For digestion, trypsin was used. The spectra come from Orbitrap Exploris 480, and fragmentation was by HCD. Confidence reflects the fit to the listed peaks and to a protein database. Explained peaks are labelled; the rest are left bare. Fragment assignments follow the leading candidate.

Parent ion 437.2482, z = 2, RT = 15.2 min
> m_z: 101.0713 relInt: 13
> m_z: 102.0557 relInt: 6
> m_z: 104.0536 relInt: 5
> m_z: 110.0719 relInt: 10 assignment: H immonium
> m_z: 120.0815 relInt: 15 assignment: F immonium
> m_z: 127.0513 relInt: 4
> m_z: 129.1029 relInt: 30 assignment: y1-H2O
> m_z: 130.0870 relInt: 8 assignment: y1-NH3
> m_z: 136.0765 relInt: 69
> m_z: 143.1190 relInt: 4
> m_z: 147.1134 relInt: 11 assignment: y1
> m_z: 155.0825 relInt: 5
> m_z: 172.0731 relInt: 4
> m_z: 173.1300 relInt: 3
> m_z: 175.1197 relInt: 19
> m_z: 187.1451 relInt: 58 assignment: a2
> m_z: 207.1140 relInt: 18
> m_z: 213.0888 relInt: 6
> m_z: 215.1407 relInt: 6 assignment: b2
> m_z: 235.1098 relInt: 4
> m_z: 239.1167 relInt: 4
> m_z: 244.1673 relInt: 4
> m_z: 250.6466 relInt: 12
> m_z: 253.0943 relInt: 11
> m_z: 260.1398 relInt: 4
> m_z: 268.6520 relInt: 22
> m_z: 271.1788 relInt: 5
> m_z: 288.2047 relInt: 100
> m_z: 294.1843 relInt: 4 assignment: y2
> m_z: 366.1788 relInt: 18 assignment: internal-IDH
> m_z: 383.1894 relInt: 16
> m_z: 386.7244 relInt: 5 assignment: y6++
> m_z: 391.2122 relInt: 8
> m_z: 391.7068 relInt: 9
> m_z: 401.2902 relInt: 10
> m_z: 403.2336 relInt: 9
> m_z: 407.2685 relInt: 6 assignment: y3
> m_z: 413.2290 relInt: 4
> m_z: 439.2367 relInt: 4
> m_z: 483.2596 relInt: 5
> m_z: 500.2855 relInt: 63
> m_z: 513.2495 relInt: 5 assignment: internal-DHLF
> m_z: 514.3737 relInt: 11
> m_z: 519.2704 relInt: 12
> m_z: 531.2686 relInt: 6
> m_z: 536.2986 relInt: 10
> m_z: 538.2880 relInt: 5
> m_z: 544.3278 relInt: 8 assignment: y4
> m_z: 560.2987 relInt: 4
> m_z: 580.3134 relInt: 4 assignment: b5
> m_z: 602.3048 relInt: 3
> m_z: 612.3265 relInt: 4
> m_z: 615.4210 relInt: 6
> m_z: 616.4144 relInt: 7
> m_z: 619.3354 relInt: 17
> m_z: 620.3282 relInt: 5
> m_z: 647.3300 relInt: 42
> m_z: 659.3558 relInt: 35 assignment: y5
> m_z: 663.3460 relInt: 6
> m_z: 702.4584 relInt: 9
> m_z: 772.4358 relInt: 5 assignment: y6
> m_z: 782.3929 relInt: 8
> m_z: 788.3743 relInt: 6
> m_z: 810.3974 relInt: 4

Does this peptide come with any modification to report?
No modification to report.

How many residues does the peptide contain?
7 residues in total.

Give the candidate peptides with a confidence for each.
TIDHLFK [99%]
Likely also present: SFRQQYPDLR [z=3] - 175.1197 -> y1; 235.1098 -> b2; 288.2047 -> y2; 391.2122 -> b3; 403.2336 -> y3; 500.2855 -> y4; 519.2704 -> b4; 647.3300 -> b5; 810.3974 -> b6